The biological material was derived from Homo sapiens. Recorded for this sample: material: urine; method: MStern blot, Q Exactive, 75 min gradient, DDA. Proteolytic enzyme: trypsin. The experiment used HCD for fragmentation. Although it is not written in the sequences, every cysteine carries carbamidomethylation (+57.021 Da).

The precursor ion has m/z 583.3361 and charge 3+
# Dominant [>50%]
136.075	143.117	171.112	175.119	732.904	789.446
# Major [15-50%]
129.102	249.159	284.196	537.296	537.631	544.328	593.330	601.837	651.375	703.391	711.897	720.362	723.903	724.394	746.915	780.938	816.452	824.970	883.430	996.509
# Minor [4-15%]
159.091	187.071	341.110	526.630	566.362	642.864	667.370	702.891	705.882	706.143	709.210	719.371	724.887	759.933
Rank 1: VALYVDWIRSTLRR
Reliability: 0.99
Modifications: none; Calculated mass: 1746.9893 Da; Error: -1.6 ppm; Backbone bonds with an ion: 7 of 13; Organism: Homo sapiens
Annotation: 136.08: immonium Y, 143.12: a2, 159.09: immonium W, 171.11: b2, 175.12: y1, 284.20: b3, 526.63: y12³⁺, 544.33: y8²⁺, 593.33: b10-H2O²⁺, 601.84: y9²⁺, 642.86: y10-NH3²⁺, 651.38: y10²⁺, 723.90: y11-H2O²⁺, 724.39: y11-NH3²⁺, 732.90: y11²⁺, 780.94: y12-NH3²⁺, 789.45: y12²⁺, 816.45: y13-NH3²⁺, 824.97: y13²⁺